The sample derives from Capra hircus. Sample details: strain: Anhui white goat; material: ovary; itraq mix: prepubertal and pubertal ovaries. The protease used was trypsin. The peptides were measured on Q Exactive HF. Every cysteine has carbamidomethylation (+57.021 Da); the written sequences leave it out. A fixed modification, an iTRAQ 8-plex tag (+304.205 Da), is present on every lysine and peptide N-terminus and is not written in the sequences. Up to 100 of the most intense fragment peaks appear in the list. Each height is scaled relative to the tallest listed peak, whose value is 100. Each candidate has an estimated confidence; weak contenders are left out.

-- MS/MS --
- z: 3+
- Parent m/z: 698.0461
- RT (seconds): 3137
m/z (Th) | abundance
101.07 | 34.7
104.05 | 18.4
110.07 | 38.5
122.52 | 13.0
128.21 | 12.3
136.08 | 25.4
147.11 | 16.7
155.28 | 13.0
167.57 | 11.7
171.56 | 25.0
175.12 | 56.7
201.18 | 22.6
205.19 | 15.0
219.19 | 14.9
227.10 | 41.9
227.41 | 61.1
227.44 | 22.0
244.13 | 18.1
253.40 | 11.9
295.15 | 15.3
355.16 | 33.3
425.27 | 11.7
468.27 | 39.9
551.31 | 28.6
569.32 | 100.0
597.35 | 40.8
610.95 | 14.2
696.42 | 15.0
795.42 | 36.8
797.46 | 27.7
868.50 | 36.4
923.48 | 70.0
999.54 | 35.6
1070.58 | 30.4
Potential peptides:
1. YTPEQVAMATVTALHR (0.90)
Monoisotopic mass: 2091.1090 Da
Precursor error: +3.6 ppm
Matched intensity: 73%
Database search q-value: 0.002
Order not shown by the fragments: P3-E4, T12-A13, L14-H15
Peak identities:
101.07 immonium Q
104.05 immonium M
110.07 immonium H
136.08 immonium Y
175.12 y1+
227.10 internal-PE
295.15 y2-NH3+
355.16 internal-PEQ
425.27 y3+
468.27 b1+
551.31 b2-H2O+
569.32 b2+
597.35 y5+
696.42 y6+
795.42 b4+
797.46 y7+
868.50 y8+
923.48 b5+
999.54 y9+
1070.58 y10+